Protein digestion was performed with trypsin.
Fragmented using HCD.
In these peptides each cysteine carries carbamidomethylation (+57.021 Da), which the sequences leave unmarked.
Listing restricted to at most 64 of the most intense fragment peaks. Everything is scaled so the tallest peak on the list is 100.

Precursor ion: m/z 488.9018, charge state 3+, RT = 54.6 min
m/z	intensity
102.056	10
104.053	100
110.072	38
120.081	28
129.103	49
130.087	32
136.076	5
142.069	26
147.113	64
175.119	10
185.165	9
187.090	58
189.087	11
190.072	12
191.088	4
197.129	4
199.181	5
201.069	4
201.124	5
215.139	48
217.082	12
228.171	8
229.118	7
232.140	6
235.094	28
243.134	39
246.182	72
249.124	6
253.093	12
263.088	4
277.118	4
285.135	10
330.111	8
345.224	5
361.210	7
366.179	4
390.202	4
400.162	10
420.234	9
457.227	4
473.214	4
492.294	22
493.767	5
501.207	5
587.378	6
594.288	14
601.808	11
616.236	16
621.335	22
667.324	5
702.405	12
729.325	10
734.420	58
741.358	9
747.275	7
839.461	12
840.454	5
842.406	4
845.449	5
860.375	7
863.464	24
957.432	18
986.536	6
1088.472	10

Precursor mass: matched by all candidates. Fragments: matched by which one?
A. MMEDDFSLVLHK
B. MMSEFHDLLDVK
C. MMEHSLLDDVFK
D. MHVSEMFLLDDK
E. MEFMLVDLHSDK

B. Compare the matched b and y ions: 4 for A, 12 for B, 7 for C, 3 for D and 2 for E.

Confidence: confident, 99%
Fragment matches:
y1 +K: 147.113
y2 +V: 246.182
y3 +D: 361.210
y5 +LL: 587.378
y6 +D: 702.405
y7 +H: 839.461
y7++: 420.234
y8 +F: 986.536
y8++: 493.767
y10++ +SE: 601.808
y11++ +M: 667.324
b2 +MM: 263.088
y1-H2O: 129.103
y1-NH3: 130.087
y2-H2O: 228.171
a2: 235.094
internal-SE-CO: 189.087
internal-DL-CO: 201.124
internal-SE: 217.082
internal-DL: 229.118
internal-EF-CO: 249.124
internal-HD: 253.093
internal-EF: 277.118
internal-FH: 285.135
internal-HDL: 366.179
internal-FHD: 400.162
internal-DLLD: 457.227
internal-SEFH: 501.207
Imm-E: 102.056
Imm-M: 104.053
Imm-H: 110.072
Imm-F: 120.081
Likely co-fragmented peptide: IELEFLGR (2+), giving y1 175.119, y2 232.140, b2 243.134, y3 345.224, y4 492.294, y5 621.335, y6 734.420, y7 863.464